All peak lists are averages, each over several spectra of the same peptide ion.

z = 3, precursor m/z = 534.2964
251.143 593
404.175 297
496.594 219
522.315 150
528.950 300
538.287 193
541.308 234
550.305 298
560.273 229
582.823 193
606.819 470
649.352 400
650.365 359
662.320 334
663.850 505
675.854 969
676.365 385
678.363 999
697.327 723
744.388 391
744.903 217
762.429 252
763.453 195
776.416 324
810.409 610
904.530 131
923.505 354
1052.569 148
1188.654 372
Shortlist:
1. LHWLQLLHFHIGS [firm]
Mods: none
Chemical formula: C78H113N21O16
Calculated mass: 1599.8674 Da
Matched intensity: 66%
Ions assigned:
- y5+, 560.273
- y6+, 697.327
- y7+, 810.409
- y8+, 923.505
- y10++, 582.823
- y11++, 675.854
- y12++, 744.388
- y12+++, 496.594
- b2+, 251.143
- b4+, 550.305
- b5+, 678.363
- b7+, 904.530
- b9+, 1188.654
- a4+, 522.315
- a5+, 650.365
- int(WLQL), 541.308
- y11++ M+1, 676.365

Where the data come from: Taxon: Zea mays. Precursors were fragmented using CID.